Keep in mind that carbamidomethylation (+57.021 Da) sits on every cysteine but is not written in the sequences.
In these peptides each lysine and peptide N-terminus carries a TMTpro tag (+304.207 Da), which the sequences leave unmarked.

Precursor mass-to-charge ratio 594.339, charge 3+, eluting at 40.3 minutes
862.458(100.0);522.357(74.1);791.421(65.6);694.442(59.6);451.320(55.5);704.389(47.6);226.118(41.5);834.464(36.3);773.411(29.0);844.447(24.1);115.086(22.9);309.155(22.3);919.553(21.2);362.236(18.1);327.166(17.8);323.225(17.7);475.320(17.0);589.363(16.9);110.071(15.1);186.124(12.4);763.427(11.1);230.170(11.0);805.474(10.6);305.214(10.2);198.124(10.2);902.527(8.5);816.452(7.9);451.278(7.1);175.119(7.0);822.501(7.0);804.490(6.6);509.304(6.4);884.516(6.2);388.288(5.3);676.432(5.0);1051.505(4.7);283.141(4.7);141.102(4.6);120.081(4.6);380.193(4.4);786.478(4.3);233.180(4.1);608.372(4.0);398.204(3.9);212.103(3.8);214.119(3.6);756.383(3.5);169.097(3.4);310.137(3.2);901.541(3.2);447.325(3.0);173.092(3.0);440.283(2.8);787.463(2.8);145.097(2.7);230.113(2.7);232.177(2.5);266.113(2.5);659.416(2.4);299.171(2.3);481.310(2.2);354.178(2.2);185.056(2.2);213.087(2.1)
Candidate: GLNDSAPQTAAK
Est. probability: 99%
Theoretical neutral mass: 1779.9976 Da | Explained intensity: 81% | Cleavages seen: 10 of 11 | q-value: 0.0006 | Precursor neutral mass: 1779.995 Da | Order not fixed by the main ion series: T9-A10
Annotated peaks:
862.458(100.0) b6;522.357(74.1) y2;791.421(65.6) b5;694.442(59.6) y4;451.320(55.5) y1;704.389(47.6) b4;226.118(41.5) internal PQ;834.464(36.3) a6;773.411(29.0) b5-18;844.447(24.1) b6-18;115.086(22.9) ?;309.155(22.3) internal PQT-18;919.553(21.2) y6;362.236(18.1) b1;327.166(17.8) internal PQT;323.225(17.7) ?;475.320(17.0) b2;589.363(16.9) b3;110.071(15.1) ?;186.124(12.4) ?;763.427(11.1) a5;230.170(11.0) ?;805.474(10.6) y5-17;305.214(10.2) intact tag;198.124(10.2) internal PQ-28;902.527(8.5) y6-17;816.452(7.9) ?;451.278(7.1) y6-18^2+;175.119(7.0) ?;822.501(7.0) y5;804.490(6.6) y5-18;509.304(6.4) ?;884.516(6.2) ?;388.288(5.3) ?;676.432(5.0) y4-18;1051.505(4.7) ?;283.141(4.7) ?;141.102(4.6) internal AP-28;120.081(4.6) ?;380.193(4.4) ?;786.478(4.3) ?;233.180(4.1) ?;608.372(4.0) ?;398.204(3.9) internal APQT;212.103(3.8) internal QT-18;214.119(3.6) ?;756.383(3.5) ?;169.097(3.4) internal AP;310.137(3.2) ?;901.541(3.2) y6-18;447.325(3.0) a2;173.092(3.0) internal TA;440.283(2.8) ?;787.463(2.8) ?;145.097(2.7) internal TA-28;230.113(2.7) internal QT;232.177(2.5) ?;266.113(2.5) ?;659.416(2.4) ?;299.171(2.3) ?;481.310(2.2) ?;354.178(2.2) ?;185.056(2.2) ?;213.087(2.1) ?

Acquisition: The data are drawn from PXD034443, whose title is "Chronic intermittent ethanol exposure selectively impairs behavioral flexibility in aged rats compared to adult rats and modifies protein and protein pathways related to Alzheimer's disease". Sample organism: Rattus norvegicus. Sample conditions: material: hippocampus; time: young adult (8 weeks old at start); tmt mix: ethanol gavage and water gavage rats; fraction: 24. Proteins were cut into peptides with trypsin. What were the spectra measured on? Q Exactive HF.